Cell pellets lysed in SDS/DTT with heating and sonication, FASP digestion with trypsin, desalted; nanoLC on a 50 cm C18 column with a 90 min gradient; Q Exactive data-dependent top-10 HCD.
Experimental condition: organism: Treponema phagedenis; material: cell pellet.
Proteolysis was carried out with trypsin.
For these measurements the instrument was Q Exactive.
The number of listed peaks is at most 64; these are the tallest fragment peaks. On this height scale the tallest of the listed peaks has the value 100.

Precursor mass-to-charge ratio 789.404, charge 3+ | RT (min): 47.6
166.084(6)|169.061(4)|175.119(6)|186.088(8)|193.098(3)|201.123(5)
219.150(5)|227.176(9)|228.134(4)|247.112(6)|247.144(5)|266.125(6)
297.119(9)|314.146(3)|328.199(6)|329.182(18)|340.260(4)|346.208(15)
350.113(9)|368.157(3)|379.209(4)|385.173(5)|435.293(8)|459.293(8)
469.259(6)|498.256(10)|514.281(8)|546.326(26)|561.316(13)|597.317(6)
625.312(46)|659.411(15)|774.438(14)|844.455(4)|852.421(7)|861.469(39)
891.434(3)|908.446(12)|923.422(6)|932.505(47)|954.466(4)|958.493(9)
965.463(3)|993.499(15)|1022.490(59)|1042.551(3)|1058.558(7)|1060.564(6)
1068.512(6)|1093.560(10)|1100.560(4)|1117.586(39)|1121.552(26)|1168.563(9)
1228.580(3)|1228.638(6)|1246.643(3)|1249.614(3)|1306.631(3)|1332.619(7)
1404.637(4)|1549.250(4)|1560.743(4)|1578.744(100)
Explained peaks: 346.21 [y3+] | 459.29 [y4+] | 546.33 [y5+] | 659.41 [y6+] | 774.44 [y7+] | 861.47 [y8+] | 932.51 [y9+] | 1060.56 [y10+] | 1117.59 [y11+] | 247.11 [b2+] | 625.31 [b5+] | 908.45 [b7+] | 965.46 [b8+] | 1022.49 [b9+] | 1121.55 [b10+] | 1249.61 [b11+] | 1306.63 [b12+] | 954.47 [b18++] | 201.12 [y2-NH3+] | 328.20 [y3-H2O+] | 329.18 [y3-NH3+] | 379.21 [y7-NH3++] | 1042.55 [y10-H2O+] | 1100.56 [y11-NH3+] | 561.32 [b5-CH4SO+] | 958.49 [b9-CH4SO+] | 597.32 [a5+] | 1093.56 [a10+] | 186.09 [internal QG] | 228.13 [internal VQ] | 266.13 [internal HQ] | 314.15 [internal QGQ]
Candidate: VM[+15.9949]IHQPWGGVQGQASDISIQAK
Estimated confidence: high, 99%
Chemical formula: C103H164N30O32S | Theoretical neutral mass: 2365.1849 Da | Cleavages seen: 15 of 21 | Protein match: ATP-dependent Clp protease proteolytic subunit (clpP, A0A0B7GTQ8) | Neutral mass: 2365.190 Da | Residues the ladder does not order: V1-M2, I3-Q5, P6-W7, Q20-K22